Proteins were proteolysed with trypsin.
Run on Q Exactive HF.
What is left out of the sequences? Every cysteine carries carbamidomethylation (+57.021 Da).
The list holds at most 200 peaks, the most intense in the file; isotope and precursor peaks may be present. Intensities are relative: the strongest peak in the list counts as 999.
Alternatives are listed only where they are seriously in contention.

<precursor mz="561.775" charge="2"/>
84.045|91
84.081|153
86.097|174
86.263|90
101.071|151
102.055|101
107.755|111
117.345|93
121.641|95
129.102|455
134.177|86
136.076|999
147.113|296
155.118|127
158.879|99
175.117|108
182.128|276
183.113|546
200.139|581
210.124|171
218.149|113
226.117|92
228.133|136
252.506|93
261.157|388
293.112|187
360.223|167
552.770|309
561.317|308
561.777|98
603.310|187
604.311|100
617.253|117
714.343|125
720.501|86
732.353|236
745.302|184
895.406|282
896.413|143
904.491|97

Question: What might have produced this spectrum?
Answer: QVYEDQVNK
ID confidence: 0.99

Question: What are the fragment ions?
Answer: 147.113 -> y1 +K; 261.157 -> y2 +N; 360.223 -> y3 +V; 603.310 -> y5 +DQ; 732.353 -> y6 +E; 895.406 -> y7 +Y; 228.133 -> b2 +QV; 129.102 -> y1-H2O; 714.343 -> y6-H2O; 210.124 -> b2-H2O; 617.253 -> b5-H2O; 101.071 -> a1; 200.139 -> a2; 552.770 -> parent-H2O^2+; 561.777 -> parent^2+; 293.112 -> int YE; 84.045 -> Imm-E-H2O; 84.081 -> Imm-K-NH3; 102.055 -> Imm-E; 136.076 -> Imm-Y; 604.311 -> y5 isotope; 896.413 -> y7 isotope